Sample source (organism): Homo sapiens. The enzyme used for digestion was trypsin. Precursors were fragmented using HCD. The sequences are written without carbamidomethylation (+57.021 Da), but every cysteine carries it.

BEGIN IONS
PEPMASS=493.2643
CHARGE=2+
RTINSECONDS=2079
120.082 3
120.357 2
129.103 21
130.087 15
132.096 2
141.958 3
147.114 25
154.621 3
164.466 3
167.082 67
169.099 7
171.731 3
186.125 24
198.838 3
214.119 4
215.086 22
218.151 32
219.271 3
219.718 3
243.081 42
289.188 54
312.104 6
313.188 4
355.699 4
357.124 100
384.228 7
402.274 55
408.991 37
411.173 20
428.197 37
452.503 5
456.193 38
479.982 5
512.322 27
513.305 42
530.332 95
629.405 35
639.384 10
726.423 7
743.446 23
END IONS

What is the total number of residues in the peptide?
It has 9 residues.

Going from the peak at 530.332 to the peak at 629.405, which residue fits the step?
For a gap of 99.073, the match is valine (V), with residue mass 99.068.

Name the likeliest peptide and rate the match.
(pyro)-QMNVQLAAK - 0.99

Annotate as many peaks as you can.
129.10 → y1-H2O
130.09 → y1-NH3
147.11 → y1
186.13 → internal-NV-CO
214.12 → internal-NV
215.09 → a2
218.15 → y2
243.08 → b2
289.19 → y3
313.19 → internal-QLA
357.12 → b3
384.23 → internal-QLAA
402.27 → y4
428.20 → a4
456.19 → b4
513.31 → y5-NH3
530.33 → y5
629.41 → y6
726.42 → y7-NH3
743.45 → y7

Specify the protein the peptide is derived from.
Voltage-gated hydrogen channel 1 (HVCN1, Q96D96), residues 233 to 241.